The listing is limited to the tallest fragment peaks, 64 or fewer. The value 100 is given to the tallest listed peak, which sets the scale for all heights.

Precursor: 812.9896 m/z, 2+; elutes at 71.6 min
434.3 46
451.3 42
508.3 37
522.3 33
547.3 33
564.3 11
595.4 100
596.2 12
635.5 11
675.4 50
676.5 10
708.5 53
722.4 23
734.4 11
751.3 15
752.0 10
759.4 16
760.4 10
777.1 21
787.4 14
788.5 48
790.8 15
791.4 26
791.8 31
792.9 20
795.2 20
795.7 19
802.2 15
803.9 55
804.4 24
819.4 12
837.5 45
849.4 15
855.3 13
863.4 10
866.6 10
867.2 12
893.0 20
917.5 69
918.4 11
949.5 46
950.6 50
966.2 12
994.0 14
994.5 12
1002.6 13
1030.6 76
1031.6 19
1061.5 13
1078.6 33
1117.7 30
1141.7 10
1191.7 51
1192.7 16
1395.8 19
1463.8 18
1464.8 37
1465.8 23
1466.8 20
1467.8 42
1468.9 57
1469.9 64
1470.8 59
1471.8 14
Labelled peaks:
y1+ +K[TMTpro]: 451.3
y2+ +G: 508.3
y3+ +S: 595.4
y4+ +I: 708.5
y5+ +E: 837.5
y6+ +L: 950.6
y7+ +Q: 1078.6
y8+ +I: 1191.7
b1+ +[TMTpro]-E: 434.3
b2+ +I: 547.3
b3+ +Q: 675.4
b4+ +L: 788.5
b5+ +E: 917.5
b6+ +I: 1030.6
b7+ +S: 1117.7
y5-H2O+: 819.4
a6+: 1002.6
parent-H2O++: 803.9
b3+ isotope: 676.5
b5+ isotope: 918.4
b6+ isotope: 1031.6
y8+ isotope: 1192.7
Sequence: [TMTpro]-EIQLEISGK[TMTpro]
Probability correct: 0.99
Molecular formula: C60[13C]14H127N13[15N]4O22 | Theoretical neutral mass: 1623.9693 Da | Cleavages seen: 8 of 8 | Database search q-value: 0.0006 | Organism: Homo sapiens | Neutral mass: 1623.965 Da | Residues the ladder does not order: none

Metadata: Organism: Homo sapiens. Recorded for this sample: strain: Ramos; material: cells; extract: streptavidin enrichment of probe-labelled proteins (protein-directed ABPP); method: TMT multiplex, MS3, Orbitrap; multiplexed conditions: DMSO or competitors FWG-1A, FWG-1B, FWG-2A, FWG-2B (50 µM, 3 h) followed by alkyne probes FWG-3A, FWG-3B, FWG-4A, FWG-4B (10 µM, 1 h); fraction: 07. Enzymatic digestion was performed using trypsin. Fragmented using CID. MS2 resolution: low (0.5 m/z tolerance).